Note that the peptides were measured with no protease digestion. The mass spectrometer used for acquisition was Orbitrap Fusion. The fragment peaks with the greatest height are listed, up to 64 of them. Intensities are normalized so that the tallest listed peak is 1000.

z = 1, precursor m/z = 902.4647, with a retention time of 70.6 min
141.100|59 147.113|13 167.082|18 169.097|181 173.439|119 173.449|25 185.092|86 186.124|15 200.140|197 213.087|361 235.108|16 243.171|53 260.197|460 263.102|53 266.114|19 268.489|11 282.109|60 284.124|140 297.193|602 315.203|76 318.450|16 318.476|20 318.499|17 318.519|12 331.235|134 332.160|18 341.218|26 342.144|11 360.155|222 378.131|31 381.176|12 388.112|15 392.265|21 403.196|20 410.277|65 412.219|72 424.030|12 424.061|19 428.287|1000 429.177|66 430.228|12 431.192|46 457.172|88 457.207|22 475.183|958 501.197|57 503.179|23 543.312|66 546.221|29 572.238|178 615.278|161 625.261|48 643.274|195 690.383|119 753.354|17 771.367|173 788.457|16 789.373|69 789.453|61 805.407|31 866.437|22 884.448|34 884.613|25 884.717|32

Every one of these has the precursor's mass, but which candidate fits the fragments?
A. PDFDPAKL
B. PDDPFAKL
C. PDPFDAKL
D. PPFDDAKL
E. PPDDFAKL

Best fit: A
The matched b and y ions number 12 for A, 8 for B, 9 for C, 7 for D and 6 for E.

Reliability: 0.99
Assignments: y4 (428.287), b4 (475.183), int. PAK (297.193), y2 (260.197), b2 (213.087), b3 (360.155), int. AK (200.140), b6 (643.274), int. PA (169.097), b5 (572.238), b7 (771.367), a6 (615.278), int. DPA (284.124), y3 (331.235), y6 (690.383), b4-H2O (457.172), a2 (185.092), int. DPAK (412.219), y5 (543.312), y4-H2O (410.277), int. DF (263.102), b6-H2O (625.261), int. FDPA (431.192), precursor-H2O (884.448), int. DFD (378.131), y7 (805.407), a3 (332.160), b7-H2O (753.354), int. DF-CO (235.108)